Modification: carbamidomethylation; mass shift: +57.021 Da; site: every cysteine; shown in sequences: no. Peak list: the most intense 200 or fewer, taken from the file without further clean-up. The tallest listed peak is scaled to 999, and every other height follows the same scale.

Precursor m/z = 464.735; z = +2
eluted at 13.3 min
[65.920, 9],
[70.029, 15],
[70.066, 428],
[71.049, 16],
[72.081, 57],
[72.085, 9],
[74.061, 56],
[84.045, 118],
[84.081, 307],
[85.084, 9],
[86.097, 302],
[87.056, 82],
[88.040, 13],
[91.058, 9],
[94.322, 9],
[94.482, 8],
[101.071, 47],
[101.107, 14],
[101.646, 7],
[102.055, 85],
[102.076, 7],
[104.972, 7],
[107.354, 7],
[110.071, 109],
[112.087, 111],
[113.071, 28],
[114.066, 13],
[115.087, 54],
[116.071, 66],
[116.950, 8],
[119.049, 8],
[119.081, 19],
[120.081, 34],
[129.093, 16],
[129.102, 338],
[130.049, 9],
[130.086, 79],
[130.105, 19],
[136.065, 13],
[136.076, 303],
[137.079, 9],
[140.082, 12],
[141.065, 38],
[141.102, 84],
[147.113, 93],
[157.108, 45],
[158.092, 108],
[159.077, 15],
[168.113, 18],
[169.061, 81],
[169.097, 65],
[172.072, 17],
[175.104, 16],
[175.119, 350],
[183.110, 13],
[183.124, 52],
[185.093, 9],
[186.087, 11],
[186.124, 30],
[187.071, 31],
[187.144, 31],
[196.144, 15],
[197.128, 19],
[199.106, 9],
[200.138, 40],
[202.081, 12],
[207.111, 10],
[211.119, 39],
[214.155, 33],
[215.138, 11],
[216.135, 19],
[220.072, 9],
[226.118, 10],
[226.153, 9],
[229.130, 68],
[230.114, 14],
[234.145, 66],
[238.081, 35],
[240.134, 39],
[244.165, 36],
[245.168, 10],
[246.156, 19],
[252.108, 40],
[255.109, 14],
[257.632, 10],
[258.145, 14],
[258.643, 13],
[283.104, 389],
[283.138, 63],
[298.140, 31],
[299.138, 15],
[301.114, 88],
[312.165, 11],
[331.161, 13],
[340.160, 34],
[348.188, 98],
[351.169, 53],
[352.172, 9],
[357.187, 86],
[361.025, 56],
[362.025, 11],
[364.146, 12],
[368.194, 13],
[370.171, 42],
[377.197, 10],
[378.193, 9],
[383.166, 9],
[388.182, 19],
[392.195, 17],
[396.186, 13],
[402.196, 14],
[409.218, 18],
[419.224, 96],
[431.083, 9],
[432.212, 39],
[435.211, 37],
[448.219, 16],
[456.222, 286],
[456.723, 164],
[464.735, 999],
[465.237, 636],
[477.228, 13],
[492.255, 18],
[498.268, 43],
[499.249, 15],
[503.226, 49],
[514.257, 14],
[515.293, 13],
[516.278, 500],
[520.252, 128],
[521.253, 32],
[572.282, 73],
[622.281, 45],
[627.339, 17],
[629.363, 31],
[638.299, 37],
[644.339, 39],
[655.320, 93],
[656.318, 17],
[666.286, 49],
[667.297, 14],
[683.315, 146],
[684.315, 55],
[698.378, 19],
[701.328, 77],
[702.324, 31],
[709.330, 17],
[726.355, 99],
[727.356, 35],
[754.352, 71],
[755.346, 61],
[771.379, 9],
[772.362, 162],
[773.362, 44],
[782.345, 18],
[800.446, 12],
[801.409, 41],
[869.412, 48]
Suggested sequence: RAEYYAR
ID confidence: 0.99
Elemental formula: C41H61N13O12; Theoretical neutral mass: 927.4563 Da; Explained intensity: 46%; Cleavages seen: 6 of 6; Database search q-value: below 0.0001; Source protein: CD109 (MEDL_2887, A0A8S3PUP2); Protein's organism: Mytilus edulis; Neutral mass: 927.455 Da; Order taken from the database: none
Peak identities: 84.045 = immonium E-H2O; 102.055 = immonium E; 112.087 = immonium R-NH3; 136.076 = immonium Y; 137.079 = immonium Y M+1; 157.108 = y1-H2O; 158.092 = y1-NH3; 175.119 = y1; 211.119 = b2-NH3; 229.130 = y2-NH3; 246.156 = y2; 340.160 = b3-NH3; 351.169 = y5^2+; 357.187 = b3; 392.195 = y3-NH3; 409.218 = y3; 456.222 = parent-NH3^2+; 456.723 = parent-NH3^2+ M+1; 464.735 = parent^2+; 465.237 = parent^2+ M+1; 492.255 = a4; 503.226 = b4-NH3; 520.252 = b4; 521.253 = b4 M+1; 572.282 = y4; 655.320 = a5; 656.318 = a5 M+1; 666.286 = b5-NH3; 683.315 = b5; 684.315 = b5 M+1; 701.328 = y5; 726.355 = a6; 727.356 = a6 M+1; 754.352 = b6; 772.362 = y6; 773.362 = y6 M+1

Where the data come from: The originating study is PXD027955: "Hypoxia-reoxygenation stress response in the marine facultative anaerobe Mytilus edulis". Sample origin: Mytilus edulis. Sample conditions: material: digestive gland mitochondria; extract: phosphoprotein enrichment; treatment: hypoxia-reoxygenation (10 min anoxia, 15 min reoxygenation). Enzyme: trypsin. The instrument used was Q Exactive.